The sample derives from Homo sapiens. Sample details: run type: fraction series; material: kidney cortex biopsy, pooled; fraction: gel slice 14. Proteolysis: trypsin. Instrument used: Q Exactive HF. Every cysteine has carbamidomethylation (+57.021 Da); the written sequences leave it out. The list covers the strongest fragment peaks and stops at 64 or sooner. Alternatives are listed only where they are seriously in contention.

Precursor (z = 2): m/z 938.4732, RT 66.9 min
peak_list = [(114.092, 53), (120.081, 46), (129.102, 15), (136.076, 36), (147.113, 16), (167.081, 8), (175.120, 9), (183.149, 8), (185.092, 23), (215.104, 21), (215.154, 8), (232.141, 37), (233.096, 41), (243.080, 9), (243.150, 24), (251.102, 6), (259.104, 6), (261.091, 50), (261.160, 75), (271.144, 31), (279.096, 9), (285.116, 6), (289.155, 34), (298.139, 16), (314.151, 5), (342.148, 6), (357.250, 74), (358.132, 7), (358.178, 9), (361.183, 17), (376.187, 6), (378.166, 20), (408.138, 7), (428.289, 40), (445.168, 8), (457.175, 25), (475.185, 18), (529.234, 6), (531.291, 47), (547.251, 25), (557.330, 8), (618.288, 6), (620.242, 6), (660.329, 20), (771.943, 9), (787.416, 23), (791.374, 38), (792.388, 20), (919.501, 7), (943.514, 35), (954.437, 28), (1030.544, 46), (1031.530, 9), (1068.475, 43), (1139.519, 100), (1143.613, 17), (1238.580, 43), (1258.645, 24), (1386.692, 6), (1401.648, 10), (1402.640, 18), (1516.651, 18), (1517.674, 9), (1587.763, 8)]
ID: (ac)-VFSNGADLSGVTEEAPLK
Confidence: 0.85
Alternatives: something unlisted (prob. 0.15)
Elemental formula: C82H130N20O30
Calculated monoisotopic mass: 1874.9262 Da
Precursor mass error: +3.0 ppm
Intensity explained: 42%
Bonds covered: 12 of 17
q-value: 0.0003
Species: Homo sapiens
Neutral mass: 1874.932 Da
Residues whose order the peaks leave open: V1-F2, N4-G5, G10-V11, T12-E13, P16-L17
Fragment annotation: 261.160 -> a2, 357.250 -> y3, 114.092 -> a1, 1030.544 -> y10, 120.081 -> Imm-F, 428.289 -> y4, 943.514 -> y9, 289.155 -> b2, 271.144 -> b2-H2O, 547.251 -> b5, 1258.645 -> y12, 787.416 -> y7, 1143.613 -> y11, 298.139 -> int(EAP), 147.113 -> y1, 129.102 -> y1-H2O, 358.178 -> b3-H2O, 557.330 -> y5, 259.104 -> int(SNG), 618.288 -> b6, 376.187 -> b3, 529.234 -> b5-H2O